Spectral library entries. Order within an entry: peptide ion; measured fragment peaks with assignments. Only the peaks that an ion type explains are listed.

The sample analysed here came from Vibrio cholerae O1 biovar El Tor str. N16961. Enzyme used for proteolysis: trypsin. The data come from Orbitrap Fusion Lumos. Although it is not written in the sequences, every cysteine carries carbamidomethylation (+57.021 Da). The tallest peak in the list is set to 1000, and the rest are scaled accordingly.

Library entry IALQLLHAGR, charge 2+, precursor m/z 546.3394
  mz=101.071 int=80 <imm. Q>
  mz=157.134 int=322 <a2>
  mz=175.119 int=164 <y1>
  mz=185.129 int=650 <b2>
  mz=232.141 int=138 <y2>
  mz=242.150 int=297 <int(LQ)>
  mz=298.213 int=141 <b3>
  mz=303.178 int=283 <y3>
  mz=313.187 int=201 <int(ALQ)>
  mz=333.708 int=68 <y6++>
  mz=355.236 int=104 <int(LQL)>
  mz=389.224 int=188 <y7-NH3++>
  mz=397.735 int=165 <y7++>
  mz=426.272 int=256 <b4>
  mz=440.237 int=668 <y4>
  mz=454.278 int=590 <y8++>
  mz=481.284 int=54 <y9-NH3++>
  mz=489.796 int=433 <y9++>
  mz=537.826 int=47 <precursor-NH3++>
  mz=539.357 int=138 <b5>
  mz=553.321 int=835 <y5>
  mz=666.407 int=1000 <y6>
  mz=777.438 int=134 <y7-NH3>
  mz=794.464 int=782 <y7>
  mz=907.547 int=551 <y8>
  mz=978.588 int=229 <y9>
Confidence: confident, 99%

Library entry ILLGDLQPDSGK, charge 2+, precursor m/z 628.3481
  mz=101.071 int=137 <imm. Q>
  mz=129.103 int=220 <y1-H2O>
  mz=130.087 int=94 <y1-NH3>
  mz=143.118 int=108 <int(LG-CO)>
  mz=147.113 int=193 <y1>
  mz=171.113 int=95 <int(LG)>
  mz=199.181 int=931 <a2>
  mz=227.176 int=659 <b2>
  mz=229.118 int=75 <int(DL)>
  mz=286.140 int=146 <int(LGD)>
  mz=291.167 int=148 <y3>
  mz=399.227 int=82 <int(LLGD)>
  mz=485.239 int=85 <y5-H2O>
  mz=503.247 int=1000 <y5>
  mz=613.296 int=65 <y6-H2O>
  mz=614.280 int=118 <y6-NH3>
  mz=631.305 int=80 <y6>
  mz=744.390 int=181 <y7>
  mz=859.419 int=137 <y8>
  mz=916.439 int=723 <y9>
  mz=1029.523 int=847 <y10>
  mz=1142.606 int=121 <y11>
Confidence: confident, 99%

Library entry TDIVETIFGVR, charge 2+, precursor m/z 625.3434
  mz=102.055 int=222 <imm. E>
  mz=120.081 int=877 <imm. F>
  mz=175.120 int=351 <y1>
  mz=217.082 int=546 <b2>
  mz=312.156 int=188 <b3-H2O>
  mz=330.168 int=552 <b3>
  mz=478.279 int=217 <y4>
  mz=591.367 int=128 <y5>
  mz=692.414 int=567 <y6>
  mz=821.453 int=1000 <y7>
  mz=920.521 int=926 <y8>
  mz=1033.602 int=151 <y9>
Confidence: confident, 99%

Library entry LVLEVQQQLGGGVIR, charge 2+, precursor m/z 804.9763
  mz=175.119 int=221 <y1>
  mz=185.165 int=526 <a2>
  mz=213.160 int=714 <b2>
  mz=215.139 int=94 <int(LE-CO)>
  mz=228.135 int=99 <int(VQ)>
  mz=229.117 int=41 <int(EV)>
  mz=243.134 int=410 <int(LE)>
  mz=257.125 int=80 <int(QQ)>
  mz=288.204 int=86 <y2>
  mz=299.172 int=81 <int(QLG)>
  mz=326.244 int=209 <b3>
  mz=339.167 int=73 <int(EVQ-H2O)>
  mz=342.203 int=310 <int(VLE)>
  mz=357.177 int=127 <int(EVQ)>
  mz=427.293 int=93 <a4>
  mz=441.272 int=78 <int(VLEV)>
  mz=444.294 int=62 <y4>
  mz=455.287 int=299 <b4>
  mz=470.262 int=56 <int(LEVQ)>
  mz=501.316 int=142 <y5>
  mz=526.360 int=43 <a5>
  mz=554.357 int=64 <b5>
  mz=558.337 int=615 <y6>
  mz=671.421 int=413 <y7>
  mz=782.457 int=70 <y8-NH3>
  mz=799.480 int=475 <y8>
  mz=910.515 int=176 <y9-NH3>
  mz=927.535 int=839 <y9>
  mz=1038.573 int=265 <y10-NH3>
  mz=1055.597 int=1000 <y10>
  mz=1137.637 int=58 <y11-NH3>
  mz=1154.665 int=660 <y11>
  mz=1265.697 int=47 <y12-H2O>
  mz=1266.688 int=69 <y12-NH3>
  mz=1283.709 int=401 <y12>
  mz=1396.792 int=311 <y13>
Confidence: confident, 99%